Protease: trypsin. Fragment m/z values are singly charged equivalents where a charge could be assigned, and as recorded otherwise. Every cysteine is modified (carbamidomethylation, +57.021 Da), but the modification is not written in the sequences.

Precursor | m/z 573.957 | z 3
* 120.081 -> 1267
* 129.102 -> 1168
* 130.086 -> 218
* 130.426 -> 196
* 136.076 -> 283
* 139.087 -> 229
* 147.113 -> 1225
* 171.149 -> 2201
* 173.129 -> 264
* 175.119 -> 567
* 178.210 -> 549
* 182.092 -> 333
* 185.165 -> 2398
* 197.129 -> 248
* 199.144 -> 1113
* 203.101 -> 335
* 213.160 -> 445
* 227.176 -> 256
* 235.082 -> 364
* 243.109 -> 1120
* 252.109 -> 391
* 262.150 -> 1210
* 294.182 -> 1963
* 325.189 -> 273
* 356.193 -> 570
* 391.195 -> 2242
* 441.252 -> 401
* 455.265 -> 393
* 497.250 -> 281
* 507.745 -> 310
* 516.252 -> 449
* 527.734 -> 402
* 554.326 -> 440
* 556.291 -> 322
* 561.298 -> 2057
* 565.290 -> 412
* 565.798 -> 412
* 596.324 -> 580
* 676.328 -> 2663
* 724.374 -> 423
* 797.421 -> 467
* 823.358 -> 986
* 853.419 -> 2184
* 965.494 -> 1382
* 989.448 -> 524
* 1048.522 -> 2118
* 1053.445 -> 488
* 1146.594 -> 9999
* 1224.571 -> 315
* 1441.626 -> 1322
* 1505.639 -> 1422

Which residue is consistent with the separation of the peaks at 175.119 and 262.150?
The match is serine (S): gap 87.031, residue mass 87.032.

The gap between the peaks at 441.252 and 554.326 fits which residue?
Subtraction gives 113.074, which matches the residue mass of leucine or isoleucine (L/I) (113.084).

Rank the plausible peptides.
VVNQLLTEM[+15.9949]DGIESR (confidence 0.99)

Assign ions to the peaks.
a2: 171.149
y1: 175.119
b2: 199.144
y2: 262.150
int(NQL): 356.193
y3: 391.195
b4: 441.252
b5: 554.326
y5: 561.298
y6: 676.328
y7: 823.358
y9-CH4SO: 989.448
y9: 1053.445